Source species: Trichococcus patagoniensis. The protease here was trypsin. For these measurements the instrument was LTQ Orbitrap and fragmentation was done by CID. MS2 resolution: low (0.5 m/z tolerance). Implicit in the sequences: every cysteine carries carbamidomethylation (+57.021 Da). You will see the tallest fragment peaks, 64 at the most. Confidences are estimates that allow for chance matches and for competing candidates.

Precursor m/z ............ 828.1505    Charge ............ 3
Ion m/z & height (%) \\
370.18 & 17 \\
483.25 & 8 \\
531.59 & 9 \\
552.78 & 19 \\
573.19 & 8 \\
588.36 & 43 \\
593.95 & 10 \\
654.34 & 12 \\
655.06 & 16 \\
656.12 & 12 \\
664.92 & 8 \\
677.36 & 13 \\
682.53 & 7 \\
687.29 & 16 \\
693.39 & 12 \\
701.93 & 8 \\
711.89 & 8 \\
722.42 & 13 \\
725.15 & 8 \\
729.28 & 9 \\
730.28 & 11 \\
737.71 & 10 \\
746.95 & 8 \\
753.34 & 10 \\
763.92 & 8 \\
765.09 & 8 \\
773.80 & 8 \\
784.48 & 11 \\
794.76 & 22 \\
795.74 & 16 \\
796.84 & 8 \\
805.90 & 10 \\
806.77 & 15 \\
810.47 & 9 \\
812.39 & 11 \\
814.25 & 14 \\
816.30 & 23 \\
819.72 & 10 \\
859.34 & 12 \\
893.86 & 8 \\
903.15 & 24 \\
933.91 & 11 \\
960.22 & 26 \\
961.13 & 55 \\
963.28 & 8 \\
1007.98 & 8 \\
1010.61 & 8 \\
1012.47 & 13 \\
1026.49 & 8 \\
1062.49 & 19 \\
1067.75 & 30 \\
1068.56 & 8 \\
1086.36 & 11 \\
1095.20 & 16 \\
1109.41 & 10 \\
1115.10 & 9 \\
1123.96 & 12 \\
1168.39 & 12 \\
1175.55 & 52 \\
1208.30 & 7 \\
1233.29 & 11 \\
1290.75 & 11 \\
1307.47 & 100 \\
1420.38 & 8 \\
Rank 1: KVAAPVGVVAGIIPTTNPTSTTIFK
Confidence: 0.90
Competing matches: none close
Theoretical neutral mass: 2481.4207 Da; Bond coverage: 9 of 24; Species: Trichococcus patagoniensis; Measured neutral mass: 2481.430 Da; Cleavage: one end was not made by the enzyme
Annotation:
y10 1109.41
y12 1307.47
y12++ 654.34
b4 370.18
b8 722.42
b12 1062.49
b12++ 531.59
b13 1175.55
b13++ 588.36
b15++ 687.29
b16++ 737.71
b17++ 794.76
b19++ 893.86
b23++ 1095.20
b24++ or y24-H2O++ 1168.39